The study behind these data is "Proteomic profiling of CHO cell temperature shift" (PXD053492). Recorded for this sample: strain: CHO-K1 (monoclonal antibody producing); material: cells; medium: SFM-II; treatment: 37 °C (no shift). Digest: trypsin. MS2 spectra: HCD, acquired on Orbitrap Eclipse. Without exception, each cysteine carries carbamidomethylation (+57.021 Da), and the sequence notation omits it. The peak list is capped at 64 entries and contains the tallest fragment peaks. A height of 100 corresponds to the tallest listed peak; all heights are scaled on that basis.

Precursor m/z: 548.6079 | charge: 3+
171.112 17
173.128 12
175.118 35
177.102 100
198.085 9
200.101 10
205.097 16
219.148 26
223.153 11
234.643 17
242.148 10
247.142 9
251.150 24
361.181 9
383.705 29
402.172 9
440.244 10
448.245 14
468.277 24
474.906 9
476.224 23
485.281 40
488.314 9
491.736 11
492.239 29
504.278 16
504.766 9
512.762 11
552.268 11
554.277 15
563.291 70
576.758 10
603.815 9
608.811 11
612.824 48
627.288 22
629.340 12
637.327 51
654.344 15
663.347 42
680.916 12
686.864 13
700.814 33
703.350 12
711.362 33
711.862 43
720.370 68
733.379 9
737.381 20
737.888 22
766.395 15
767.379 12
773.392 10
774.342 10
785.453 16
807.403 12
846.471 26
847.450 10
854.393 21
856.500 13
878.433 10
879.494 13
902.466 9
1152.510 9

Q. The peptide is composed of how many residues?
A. A total of 15 residues.

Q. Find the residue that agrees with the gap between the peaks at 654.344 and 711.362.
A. They sit 57.018 apart, and that matches glycine (G) (residue mass 57.021).

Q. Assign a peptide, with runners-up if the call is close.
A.
  GFNTVTEAIGADHRR (confidence 0.90)

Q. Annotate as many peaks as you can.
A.
171.112: int IG
175.118: y1
177.102: a2
205.097: b2
234.643: y3 2+
242.148: int AIG
402.172: b4-H2O
448.245: y8 2+
468.277: y3
512.762: y9 2+
563.291: y10 2+
603.815: y11-H2O 2+
612.824: y11 2+
654.344: y5
663.347: y12 2+
711.362: y6
711.862: y13-NH3 2+
720.370: y13 2+

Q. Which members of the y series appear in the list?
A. y1, y3, y5, y6, y8, y9, y10, y11, y12 and y13.

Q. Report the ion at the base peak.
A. The peak at m/z 177.102 belongs to a2, i.e. the first 2 residues (GF), charge 1+, minus CO.